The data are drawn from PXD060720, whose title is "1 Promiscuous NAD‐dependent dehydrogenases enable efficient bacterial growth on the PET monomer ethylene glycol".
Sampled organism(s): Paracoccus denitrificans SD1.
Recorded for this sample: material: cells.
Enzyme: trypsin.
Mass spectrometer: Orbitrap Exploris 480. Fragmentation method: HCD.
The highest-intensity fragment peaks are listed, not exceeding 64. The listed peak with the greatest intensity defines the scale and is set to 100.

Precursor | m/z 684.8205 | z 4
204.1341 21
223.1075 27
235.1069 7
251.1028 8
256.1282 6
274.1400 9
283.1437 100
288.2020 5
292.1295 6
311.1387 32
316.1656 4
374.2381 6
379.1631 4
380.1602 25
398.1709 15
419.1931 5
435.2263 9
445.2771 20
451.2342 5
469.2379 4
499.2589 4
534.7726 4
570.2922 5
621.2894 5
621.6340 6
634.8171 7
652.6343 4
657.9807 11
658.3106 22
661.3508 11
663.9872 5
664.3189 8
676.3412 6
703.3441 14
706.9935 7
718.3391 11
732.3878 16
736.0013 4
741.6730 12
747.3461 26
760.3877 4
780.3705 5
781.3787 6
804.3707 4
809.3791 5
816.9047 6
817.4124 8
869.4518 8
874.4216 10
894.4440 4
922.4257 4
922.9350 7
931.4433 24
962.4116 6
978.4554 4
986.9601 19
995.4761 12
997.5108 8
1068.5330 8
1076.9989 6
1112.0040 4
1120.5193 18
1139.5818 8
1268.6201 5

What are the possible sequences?
YFSVSYQNDNLHEAAGAHATDAGIGK, firm, 99%

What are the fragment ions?
204.1341 = y2 +GK, 374.2381 = y4 +GI, 445.2771 = y5 +A, 661.3508 = y7 +TD, 732.3878 = y8 +A, 869.4518 = y9 +H, 435.2263 = y9^2+, 997.5108 = y11 +GA, 499.2589 = y11^2+, 1068.5330 = y12 +A, 534.7726 = y12^2+, 1139.5818 = y13 +A, 570.2922 = y13^2+, 1268.6201 = y14 +E, 634.8171 = y14^2+, 703.3441 = y15^2+ +H, 469.2379 = y15^3+, 816.9047 = y17^2+ +NL, 874.4216 = y18^2+ +D, 931.4433 = y19^2+ +N, 621.2894 = y19^3+, 995.4761 = y20^2+ +Q, 663.9872 = y20^3+, 1076.9989 = y21^2+ +Y, 718.3391 = y21^3+, 1120.5193 = y22^2+ +S, 780.3705 = y23^3+ +V, 809.3791 = y24^3+ +S, 311.1387 = b2 +YF, 398.1709 = b3 +S, 922.4257 = y19-18^2+, 922.9350 = y19-17^2+, 986.9601 = y20-17^2+, 1112.0040 = y22-17^2+, 380.1602 = b3-18, 283.1437 = a2, 223.1075 = SY-28 internal, 235.1069 = FS internal, 251.1028 = SY internal, 256.1282 = SVS-18 internal, 274.1400 = SVS internal, 292.1295 = YQ internal, 379.1631 = SYQ internal, 664.3189 = y20^3+ iso1, 817.4124 = y17^2+ iso1

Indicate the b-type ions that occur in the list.
b2 and b3.

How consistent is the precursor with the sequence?
Using the theoretical m/z of 684.8217, one obtains an error of -1.7 ppm.